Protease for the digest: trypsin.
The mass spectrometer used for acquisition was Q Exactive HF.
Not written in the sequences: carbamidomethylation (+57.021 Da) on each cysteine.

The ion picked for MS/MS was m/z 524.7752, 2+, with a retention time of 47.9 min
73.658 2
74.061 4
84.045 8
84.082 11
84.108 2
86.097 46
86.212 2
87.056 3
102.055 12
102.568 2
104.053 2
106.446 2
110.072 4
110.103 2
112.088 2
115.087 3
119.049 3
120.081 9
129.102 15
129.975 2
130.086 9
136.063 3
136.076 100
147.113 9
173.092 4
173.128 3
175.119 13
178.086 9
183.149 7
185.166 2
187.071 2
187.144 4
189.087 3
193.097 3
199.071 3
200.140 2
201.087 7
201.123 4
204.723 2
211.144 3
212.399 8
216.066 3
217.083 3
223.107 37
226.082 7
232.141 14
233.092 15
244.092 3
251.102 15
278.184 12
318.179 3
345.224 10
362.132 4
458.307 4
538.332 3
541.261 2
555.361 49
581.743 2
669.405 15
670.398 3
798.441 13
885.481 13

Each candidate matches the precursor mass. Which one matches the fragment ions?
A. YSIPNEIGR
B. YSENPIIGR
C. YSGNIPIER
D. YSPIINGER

YSENPIIGR, option B.

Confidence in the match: 0.99
Assignments: y1 175.12, y2 232.14, y3 345.22, y4 458.31, y5 555.36, y5^2 278.18, y6 669.41, y7 798.44, y8 885.48, b2 251.10, y5-NH3 538.33, b2-H2O 233.09, b3-H2O 362.13, a2 223.11, internal PI-CO 183.15, internal SE-CO 189.09, internal SE-H2O 199.07, internal PI 211.14, internal SE 217.08, internal EN-H2O 226.08, internal EN 244.09, imm(E-H2O) 84.05, imm(L/I) 86.10, imm(N) 87.06, imm(E) 102.06, imm(R-NH3) 112.09, imm(Y) 136.08